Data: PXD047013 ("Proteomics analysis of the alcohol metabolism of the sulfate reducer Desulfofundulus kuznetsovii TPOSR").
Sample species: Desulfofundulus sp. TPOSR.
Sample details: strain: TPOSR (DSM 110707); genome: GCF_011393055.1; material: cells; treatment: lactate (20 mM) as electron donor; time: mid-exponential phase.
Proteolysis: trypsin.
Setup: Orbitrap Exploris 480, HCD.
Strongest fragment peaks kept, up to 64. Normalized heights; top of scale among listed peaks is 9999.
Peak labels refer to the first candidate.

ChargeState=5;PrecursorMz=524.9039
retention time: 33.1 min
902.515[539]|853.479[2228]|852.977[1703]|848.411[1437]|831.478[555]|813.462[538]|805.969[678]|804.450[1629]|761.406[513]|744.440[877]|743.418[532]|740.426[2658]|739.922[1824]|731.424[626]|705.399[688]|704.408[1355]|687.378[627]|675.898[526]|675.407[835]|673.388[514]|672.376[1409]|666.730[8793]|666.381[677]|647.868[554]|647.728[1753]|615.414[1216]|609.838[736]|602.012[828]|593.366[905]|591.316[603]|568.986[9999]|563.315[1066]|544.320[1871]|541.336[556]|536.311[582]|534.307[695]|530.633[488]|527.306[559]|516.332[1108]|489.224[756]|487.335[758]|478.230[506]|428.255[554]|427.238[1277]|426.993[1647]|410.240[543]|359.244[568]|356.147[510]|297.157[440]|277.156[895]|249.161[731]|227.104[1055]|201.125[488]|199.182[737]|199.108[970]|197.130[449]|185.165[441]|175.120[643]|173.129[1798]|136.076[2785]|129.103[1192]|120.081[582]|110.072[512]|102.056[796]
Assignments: y4 (487.335), y11++ (675.407), y12++ +E (739.922), y13++ +E (804.450), y14++ +P (852.977), y14+++ (568.986), y15++ +V (902.515), y15+++ (602.012), b4 (428.255), b5 +L (541.336), b6 +Y (704.408), y1-H2O (129.103), y12-NH3++ (731.424), b4-H2O (410.240), b6-NH3 (687.378), a2 (199.182), PEE internal (356.147), NSLY internal (478.230), imm E (102.056), imm H (110.072), imm Y (136.076), y12++ M+1 (740.426), y14++ M+1 (853.479)
Call: LINSLYIVPEELEQHNLKLARK
Confidence in the match: 0.90
Share of listed intensity explained: 45%; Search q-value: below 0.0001; Source protein: 2-oxoglutarate ferredoxin oxidoreductase subunit alpha (SAMN02745219_02230, A0A1M6I7F4); Measured neutral mass: 2619.483 Da